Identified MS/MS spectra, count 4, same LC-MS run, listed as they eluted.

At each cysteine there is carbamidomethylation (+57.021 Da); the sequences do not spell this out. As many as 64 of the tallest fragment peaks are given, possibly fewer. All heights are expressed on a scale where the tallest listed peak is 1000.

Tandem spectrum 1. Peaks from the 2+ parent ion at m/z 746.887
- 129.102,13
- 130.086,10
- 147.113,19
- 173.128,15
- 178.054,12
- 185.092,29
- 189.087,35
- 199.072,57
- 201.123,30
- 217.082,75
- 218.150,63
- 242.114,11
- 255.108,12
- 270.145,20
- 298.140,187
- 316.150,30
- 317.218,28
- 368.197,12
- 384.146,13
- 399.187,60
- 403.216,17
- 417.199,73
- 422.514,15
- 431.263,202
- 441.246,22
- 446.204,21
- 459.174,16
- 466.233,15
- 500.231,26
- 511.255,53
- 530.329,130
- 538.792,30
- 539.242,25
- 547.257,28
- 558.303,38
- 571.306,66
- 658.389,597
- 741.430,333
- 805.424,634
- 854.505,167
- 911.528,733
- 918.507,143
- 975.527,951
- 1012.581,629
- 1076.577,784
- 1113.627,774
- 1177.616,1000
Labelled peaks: 1177.616: y12, 975.527: y10, 1076.577: y11, 1113.627: y12-CH4SO, 911.528: y10-CH4SO, 805.424: y8, 1012.581: y11-CH4SO, 658.389: y7, 741.430: y8-CH4SO, 431.263: y4, 298.140: b3-H2O, 854.505: y9-CH4SO, 918.507: y9, 530.329: y5, 217.082: b2, 417.199: b4, 218.150: y2, 399.187: b4-H2O, 199.072: b2-H2O, 189.087: a2, 538.792: y11(2+), 201.123: y2-NH3, 316.150: b3, 317.218: y3, 500.231: b5-H2O, 147.113: y1, 403.216: y8(2+), 129.102: y1-H2O, 130.086: y1-NH3
Best match: DTVTTGLM[Oxidation]GAVNVAK
Confidence in the match: 99%
Matched intensity: 95% | Bond coverage: 12 of 14 | Source protein: Perilipin-4 (PLIN4, Q96Q06) | Organism: Homo sapiens

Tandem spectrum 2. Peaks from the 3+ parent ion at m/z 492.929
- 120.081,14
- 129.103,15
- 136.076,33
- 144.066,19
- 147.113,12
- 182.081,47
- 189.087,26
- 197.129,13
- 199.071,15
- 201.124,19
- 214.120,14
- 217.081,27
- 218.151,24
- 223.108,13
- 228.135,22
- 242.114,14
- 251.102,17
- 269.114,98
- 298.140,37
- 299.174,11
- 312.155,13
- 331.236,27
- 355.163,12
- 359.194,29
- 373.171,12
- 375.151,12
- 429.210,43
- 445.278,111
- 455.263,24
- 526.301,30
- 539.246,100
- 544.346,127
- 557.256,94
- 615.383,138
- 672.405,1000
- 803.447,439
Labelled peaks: 672.405: y7, 803.447: y8, 615.383: y6, 544.346: y5, 445.278: y4, 557.256: b6-H2O, 298.140: b3-H2O, 359.194: internal VTTG, 331.236: y3, 217.081: b2, 189.087: a2, 218.151: y2, 228.135: internal NL, 201.124: y2-NH3, 129.103: y1-H2O, 199.071: b2-H2O, 214.120: internal VN, 147.113: y1, 299.174: internal NLA
Best match: DTVTTGVMGAVNLAK
Confidence in the match: 99%
Matched intensity: 81% | Bond coverage: 9 of 14 | Source protein: Perilipin-4 (PLIN4, Q96Q06) | Organism: Homo sapiens

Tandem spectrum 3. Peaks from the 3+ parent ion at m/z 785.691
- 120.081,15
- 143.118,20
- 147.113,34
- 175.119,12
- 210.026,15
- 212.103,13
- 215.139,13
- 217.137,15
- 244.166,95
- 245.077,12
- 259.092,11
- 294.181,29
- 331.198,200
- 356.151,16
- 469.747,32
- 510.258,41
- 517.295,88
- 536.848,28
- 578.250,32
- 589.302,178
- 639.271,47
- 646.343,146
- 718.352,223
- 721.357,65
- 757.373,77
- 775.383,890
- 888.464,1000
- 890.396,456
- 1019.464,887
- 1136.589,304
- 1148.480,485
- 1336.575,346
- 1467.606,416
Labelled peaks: 888.464: y8, 775.383: b7, 1148.480: b10, 890.396: b8, 1467.606: b13, 1336.575: b12, 718.352: b6, 331.198: y3, 589.302: b5, 646.343: y6, 244.166: y2, 517.295: y5, 757.373: b7-H2O, 510.258: y9(2+), 147.113: y1, 120.081: Imm-F, 245.077: internal DE, 259.092: internal EE
Best match: DRFGLEGDEESTMLEESVSPK
Confidence in the match: 99%
Matched intensity: 75% | Bond coverage: 12 of 20 | Source protein: Talin-2 (TLN2, Q9Y4G6) | Organism: Homo sapiens

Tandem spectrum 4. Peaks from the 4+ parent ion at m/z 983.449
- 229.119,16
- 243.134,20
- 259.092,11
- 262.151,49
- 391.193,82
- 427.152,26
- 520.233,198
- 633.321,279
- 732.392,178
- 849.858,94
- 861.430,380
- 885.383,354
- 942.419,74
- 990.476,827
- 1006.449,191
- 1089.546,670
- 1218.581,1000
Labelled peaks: 1218.581: y10, 990.476: y8, 1089.546: y9, 861.430: y7, 885.383: b17(2+), 633.321: y5, 520.233: y4, 1006.449: b19(2+), 732.392: y6, 849.858: b16(2+), 391.193: y3, 262.151: y2, 427.152: b4-H2O, 243.134: internal EL, 229.119: internal VE, 259.092: internal EE
Best match: EGEELGEGERPEEDAAALELSSDEAVEVEEVIEESR
Confidence in the match: 90%
Matched intensity: 98% | Bond coverage: 12 of 35 | Source protein: Caveolae-associated protein 1 (CAVIN1, Q6NZI2) | Organism: Homo sapiens

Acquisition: Organism(s): Homo sapiens. Conditions of this sample: clinical group: ovarian cancer metastasis; extract: ECM enrichment, urea solubilization, trypsin digest. The peptides result from digestion with trypsin. MS used: Q Exactive.